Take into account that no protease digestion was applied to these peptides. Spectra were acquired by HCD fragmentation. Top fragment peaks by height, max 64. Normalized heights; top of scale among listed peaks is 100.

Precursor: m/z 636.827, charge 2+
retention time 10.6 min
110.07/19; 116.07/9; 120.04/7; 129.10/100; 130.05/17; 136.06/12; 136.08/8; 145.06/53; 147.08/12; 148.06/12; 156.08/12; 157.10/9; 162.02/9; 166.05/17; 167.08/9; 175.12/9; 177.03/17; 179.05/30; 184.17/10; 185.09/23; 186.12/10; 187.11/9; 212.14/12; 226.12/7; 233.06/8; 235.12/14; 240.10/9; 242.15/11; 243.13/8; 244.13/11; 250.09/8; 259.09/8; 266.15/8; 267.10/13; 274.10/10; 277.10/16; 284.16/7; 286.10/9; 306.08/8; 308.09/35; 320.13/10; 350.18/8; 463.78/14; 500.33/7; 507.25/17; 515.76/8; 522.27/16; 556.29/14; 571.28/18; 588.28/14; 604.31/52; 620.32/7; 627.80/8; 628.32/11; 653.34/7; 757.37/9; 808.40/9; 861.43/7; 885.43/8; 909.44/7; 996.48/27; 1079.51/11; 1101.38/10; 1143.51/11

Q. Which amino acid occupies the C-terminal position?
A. That is leucine or isoleucine (L/I).

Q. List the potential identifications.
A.
#1 PSVQAHHQQQL | 0.99

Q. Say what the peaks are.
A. y5 653.34, y7 861.43, b2 185.09, b3 284.16, b6 620.32, b7 757.37, b8 885.43, b9²⁺ 507.25, b10²⁺ 571.28, y2-H2O 242.15, y2-NH3 243.13, b2-H2O 167.08, b3-H2O 266.15, a2 157.10, p-NH3²⁺ 628.32, immonium H 110.07

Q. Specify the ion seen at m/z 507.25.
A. The ion b9²⁺ accounts for m/z 507.25: the first 9 residues (PSVQAHHQQ), charge 2+.

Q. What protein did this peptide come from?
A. Ataxin-2 (Atxn2, O70305), residues 1275 to 1285.